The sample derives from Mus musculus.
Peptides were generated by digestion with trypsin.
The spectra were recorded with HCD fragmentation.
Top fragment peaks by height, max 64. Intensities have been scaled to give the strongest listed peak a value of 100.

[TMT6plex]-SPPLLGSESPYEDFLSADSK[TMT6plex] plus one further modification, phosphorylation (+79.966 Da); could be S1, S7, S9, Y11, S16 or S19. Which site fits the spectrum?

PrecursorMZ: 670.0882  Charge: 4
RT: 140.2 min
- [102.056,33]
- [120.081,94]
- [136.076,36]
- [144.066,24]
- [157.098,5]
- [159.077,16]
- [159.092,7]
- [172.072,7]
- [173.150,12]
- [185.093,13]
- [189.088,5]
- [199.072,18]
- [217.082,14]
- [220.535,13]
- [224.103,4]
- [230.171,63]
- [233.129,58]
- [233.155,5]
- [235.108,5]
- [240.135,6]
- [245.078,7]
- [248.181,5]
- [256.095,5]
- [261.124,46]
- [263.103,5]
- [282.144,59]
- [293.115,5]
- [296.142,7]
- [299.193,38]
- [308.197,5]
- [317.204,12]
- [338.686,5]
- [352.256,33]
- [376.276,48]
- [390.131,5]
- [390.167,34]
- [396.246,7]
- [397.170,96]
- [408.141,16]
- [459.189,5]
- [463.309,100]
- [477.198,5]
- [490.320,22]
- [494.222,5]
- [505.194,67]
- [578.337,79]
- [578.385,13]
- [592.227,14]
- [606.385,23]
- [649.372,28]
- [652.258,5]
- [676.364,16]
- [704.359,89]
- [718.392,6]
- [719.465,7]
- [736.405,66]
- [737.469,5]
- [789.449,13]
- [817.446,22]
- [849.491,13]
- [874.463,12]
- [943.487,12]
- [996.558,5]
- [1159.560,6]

It is S1, and not S7, that fits b1 at 397.170, b4 at 704.359 and b5 at 817.446. Ion(s) b1 at 397.170, b4 at 704.359 and b5 at 817.446: match for S1, no match for S9. The site that agrees with b1 at 397.170, b4 at 704.359 and b5 at 817.446 is S1 and not Y11. [TMT6plex]-S[Phospho]PPLLGSESPYEDFLSADSK[TMT6plex], modified at S1.

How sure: 99%
What each peak is: y1 = 376.276, y2 = 463.309, y3 = 578.337, y4 = 649.372, y5 = 736.405, y6 = 849.491, y7 = 996.558, b1 = 397.170, b2 = 494.222, b4 = 704.359, b5 = 817.446, b6 = 874.463, y5-H2O = 718.392, b2-H3PO4 = 396.246, b4-H3PO4 = 606.385, b5-H3PO4 = 719.465, b7-H2O = 943.487, b9-H2O = 1159.560, a4 = 676.364, a5 = 789.449, internal SP-CO = 157.098, internal SA = 159.077, internal SP = 185.093, internal SE-CO = 189.088, internal SE-H2O = 199.072, internal SE = 217.082, internal PY-CO = 233.129, internal DF-CO = 235.108, internal ED = 245.078, internal PY = 261.124, internal DF = 263.103, internal YE = 293.115, internal PPL = 308.197, internal YED-H2O = 390.131, internal PYE = 390.167, internal YED = 408.141, internal ESPY = 477.198, internal PYED = 505.194, internal PYEDF = 652.258, imm(E) = 102.056, imm(F) = 120.081, imm(Y) = 136.076, intact tag = 230.171